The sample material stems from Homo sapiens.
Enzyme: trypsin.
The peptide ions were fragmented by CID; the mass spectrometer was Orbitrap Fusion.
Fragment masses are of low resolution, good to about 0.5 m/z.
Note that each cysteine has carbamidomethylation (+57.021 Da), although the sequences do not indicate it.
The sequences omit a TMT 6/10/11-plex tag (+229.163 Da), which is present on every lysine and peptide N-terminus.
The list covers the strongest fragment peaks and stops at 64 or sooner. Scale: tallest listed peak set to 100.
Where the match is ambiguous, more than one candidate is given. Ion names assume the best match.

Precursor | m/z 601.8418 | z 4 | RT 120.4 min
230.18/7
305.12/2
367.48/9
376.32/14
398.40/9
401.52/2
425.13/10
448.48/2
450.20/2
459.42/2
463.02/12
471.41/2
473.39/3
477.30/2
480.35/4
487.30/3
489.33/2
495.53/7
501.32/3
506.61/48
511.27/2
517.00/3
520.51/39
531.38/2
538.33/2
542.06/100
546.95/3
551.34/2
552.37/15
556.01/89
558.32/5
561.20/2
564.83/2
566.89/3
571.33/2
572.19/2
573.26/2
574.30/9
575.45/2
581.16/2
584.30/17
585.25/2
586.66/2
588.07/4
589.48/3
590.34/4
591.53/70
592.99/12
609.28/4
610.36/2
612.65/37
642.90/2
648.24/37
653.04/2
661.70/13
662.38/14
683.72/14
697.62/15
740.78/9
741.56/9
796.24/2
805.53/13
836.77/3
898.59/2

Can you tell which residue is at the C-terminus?
K, lysine.

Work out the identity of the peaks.
367.48 -> y2^2; 376.32 -> y1; 398.40 -> b4^2; 425.13 -> y3^2; 463.02 -> b5^2; 480.35 -> b2; 506.61 -> y4^2; 520.51 -> b6^2; 542.06 -> y5^2; 556.01 -> b7^2; 591.53 -> y6^2; 609.28 -> b3; 610.36 -> b3 iso1; 612.65 -> b8^2; 648.24 -> y7^2; 661.70 -> b9^2; 683.72 -> y8^2; 697.62 -> b10^2; 740.78 -> y9^2; 805.53 -> y10^2

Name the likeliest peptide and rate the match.
LHEWEDALVAYDKK, 99%

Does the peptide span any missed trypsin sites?
1 skipped, after K13.

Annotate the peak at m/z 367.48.
The peak at m/z 367.48 is y2^2: the last 2 residues (KK), charge 2+.